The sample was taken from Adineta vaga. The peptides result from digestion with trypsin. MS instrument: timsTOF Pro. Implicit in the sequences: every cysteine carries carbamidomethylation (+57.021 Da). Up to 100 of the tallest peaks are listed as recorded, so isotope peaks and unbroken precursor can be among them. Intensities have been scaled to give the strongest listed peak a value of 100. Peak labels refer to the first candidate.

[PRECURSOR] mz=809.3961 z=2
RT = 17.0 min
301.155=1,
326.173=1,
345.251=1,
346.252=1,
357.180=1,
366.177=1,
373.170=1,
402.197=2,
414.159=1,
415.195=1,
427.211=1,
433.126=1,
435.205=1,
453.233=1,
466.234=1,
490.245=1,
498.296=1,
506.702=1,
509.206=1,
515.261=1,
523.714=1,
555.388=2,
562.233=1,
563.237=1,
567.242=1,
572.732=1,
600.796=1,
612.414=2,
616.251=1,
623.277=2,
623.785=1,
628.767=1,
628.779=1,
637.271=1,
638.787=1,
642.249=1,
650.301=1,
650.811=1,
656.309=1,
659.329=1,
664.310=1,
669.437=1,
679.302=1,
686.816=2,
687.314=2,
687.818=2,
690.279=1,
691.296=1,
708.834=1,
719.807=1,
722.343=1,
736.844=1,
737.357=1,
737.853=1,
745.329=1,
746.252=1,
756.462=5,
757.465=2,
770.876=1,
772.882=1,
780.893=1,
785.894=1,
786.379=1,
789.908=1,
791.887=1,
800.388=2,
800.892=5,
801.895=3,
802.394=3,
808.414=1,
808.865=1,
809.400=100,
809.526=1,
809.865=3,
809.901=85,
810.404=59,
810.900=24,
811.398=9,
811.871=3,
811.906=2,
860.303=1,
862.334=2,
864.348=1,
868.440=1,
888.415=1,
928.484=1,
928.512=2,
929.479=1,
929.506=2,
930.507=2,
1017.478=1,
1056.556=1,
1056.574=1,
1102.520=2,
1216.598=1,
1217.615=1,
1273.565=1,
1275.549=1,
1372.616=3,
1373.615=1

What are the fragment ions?
b3 301.155, y3 345.251, b4 402.197, y5 555.388, b5 562.233, b5 iso1 563.237, y6 612.414, b13-NH3^2 628.767, b13^2 637.271, y13-NH3^2 650.811, y13^2 659.329, y7 669.437, b14^2 686.816, b14^2 iso1 687.314, b14^2 iso2 687.818, b6 690.279, y8 756.462, y8 iso1 757.465, y15^2 780.893, prec-H2O^2 800.388, prec-NH3^2 800.892, prec^2 809.400, prec^2 iso1 809.901, prec^2 iso2 810.404, prec^2 iso3 810.900, b8 862.334, y10 928.512, y11 1056.574, y12 1216.598, b13 1273.565, b14 1372.616, b14 iso1 1373.615

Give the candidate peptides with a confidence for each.
GKDTCQGDSGGPLVVK (confidence 99%)

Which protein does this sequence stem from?
Peptidase S1 domain-containing protein (EDS130_LOCUS8582, A0A813Y1V9, Adineta ricciae), residues 212 to 227 (other genes whose proteins hold it: 1).

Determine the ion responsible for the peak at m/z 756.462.
It is y8 at m/z 756.462: the last 8 residues (SGGPLVVK), charge 1+.

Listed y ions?
y3, y5, y6, y7, y8, y10, y11, y12, y13 and y15.